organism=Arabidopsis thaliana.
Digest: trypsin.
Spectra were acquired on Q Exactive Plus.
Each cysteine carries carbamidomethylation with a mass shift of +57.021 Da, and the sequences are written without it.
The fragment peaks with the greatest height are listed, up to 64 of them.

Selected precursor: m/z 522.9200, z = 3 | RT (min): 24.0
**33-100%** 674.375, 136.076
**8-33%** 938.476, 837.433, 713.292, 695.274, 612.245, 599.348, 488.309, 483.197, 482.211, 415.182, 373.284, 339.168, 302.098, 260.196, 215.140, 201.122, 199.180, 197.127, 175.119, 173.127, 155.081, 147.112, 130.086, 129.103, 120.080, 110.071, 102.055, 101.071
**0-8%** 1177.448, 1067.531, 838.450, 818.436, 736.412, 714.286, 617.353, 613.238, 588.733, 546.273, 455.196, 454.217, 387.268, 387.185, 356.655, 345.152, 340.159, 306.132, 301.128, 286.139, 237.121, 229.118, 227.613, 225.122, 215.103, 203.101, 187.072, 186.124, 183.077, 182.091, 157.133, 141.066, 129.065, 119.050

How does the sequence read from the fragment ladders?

The precursor has m/z 522.9200 and charge 3+, which gives a neutral mass of 1565.738 Da.

We read the y series from the C-terminus, starting from water plus a proton (19.018):
y1 147.112: +128.094 = K
y2 260.196: +113.084 = L/I
y3 373.284: +113.088 = L/I
y4 488.309: +115.025 = D
y5 617.353: +129.044 = E
y6 674.375: +57.022 = G
y7 837.433: +163.058 = Y
y8 938.476: +101.043 = T
y9 1067.531: +129.055 = E
Last y ion to MH+: 499.21 = an unresolved gap

Putting the steps together: [499.21 Da]ETYGEDLLK. This is not a full sequence. Any L could be I.

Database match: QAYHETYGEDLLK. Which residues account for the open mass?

499.21 Da is QAYH, whose residues add up to 499.218.
Total: 1565.736 Da calculated, 1565.738 Da from the precursor.

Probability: 99%
Identified fragments: [(101.071, "a1+"), (102.055, "Imm-E"), (110.071, "Imm-H"), (129.103, "y1-H2O+"), (130.086, "y1-NH3+"), (136.076, "Imm-Y"), (147.112, "y1+"), (182.091, "b2-H2O+"), (183.077, "b2-NH3+"), (187.072, "int. GE"), (201.122, "int. DL-CO"), (229.118, "int. DL"), (260.196, "y2+"), (301.128, "int. YH"), (302.098, "int. GED"), (306.132, "b5-H2O++"), (345.152, "b3-H2O+"), (356.655, "b6-H2O++"), (373.284, "y3+"), (415.182, "int. GEDL"), (482.211, "b4-H2O+"), (483.197, "b4-NH3+"), (488.309, "y4+"), (588.733, "b10-H2O++"), (599.348, "y5-H2O+"), (612.245, "b5-NH3+"), (617.353, "y5+"), (674.375, "y6+"), (713.292, "b6-NH3+"), (837.433, "y7+"), (938.476, "y8+"), (1067.531, "y9+"), (1177.448, "b10-NH3+")]